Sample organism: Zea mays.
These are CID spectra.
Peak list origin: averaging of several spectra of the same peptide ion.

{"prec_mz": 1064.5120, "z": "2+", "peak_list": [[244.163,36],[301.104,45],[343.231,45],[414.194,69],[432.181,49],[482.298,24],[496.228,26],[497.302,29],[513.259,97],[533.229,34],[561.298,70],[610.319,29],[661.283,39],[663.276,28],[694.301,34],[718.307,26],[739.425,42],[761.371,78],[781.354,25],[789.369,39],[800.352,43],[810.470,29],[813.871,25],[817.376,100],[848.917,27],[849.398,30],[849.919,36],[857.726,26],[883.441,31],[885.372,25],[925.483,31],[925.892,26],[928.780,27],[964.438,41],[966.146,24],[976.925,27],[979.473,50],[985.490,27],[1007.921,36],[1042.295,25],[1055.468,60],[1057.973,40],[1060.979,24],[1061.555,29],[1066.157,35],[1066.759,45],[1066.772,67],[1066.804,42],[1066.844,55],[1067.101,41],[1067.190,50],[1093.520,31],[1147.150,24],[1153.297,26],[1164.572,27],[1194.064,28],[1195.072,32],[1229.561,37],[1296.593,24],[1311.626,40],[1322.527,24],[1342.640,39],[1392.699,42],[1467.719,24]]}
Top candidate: STGWTQGVFANFAAESMVPK
How sure: 0.99
Competing matches: none in contention
Theoretical neutral mass: 2127.0095 Da; Cleavages seen: 13 of 19; Order not shown by the fragments: S1-W4, A14-E15, S16-M17, P19-K20
Labelled peaks:
244.163,y_2+
343.231,y_3+
432.181,b_4+
533.229,b_5+
561.298,y_5+
661.283,b_6+
718.307,b_7+
761.371,y_7+
789.369,y_15-H2O++
800.352,b_8-NH3+
817.376,b_8+
848.917,y_16++
964.438,b_9+
979.473,y_9+
1093.520,y_10+
1164.572,y_11+
1296.593,b_12+
1311.626,y_12+
1392.699,y_13-H2O+
1467.719,y_14+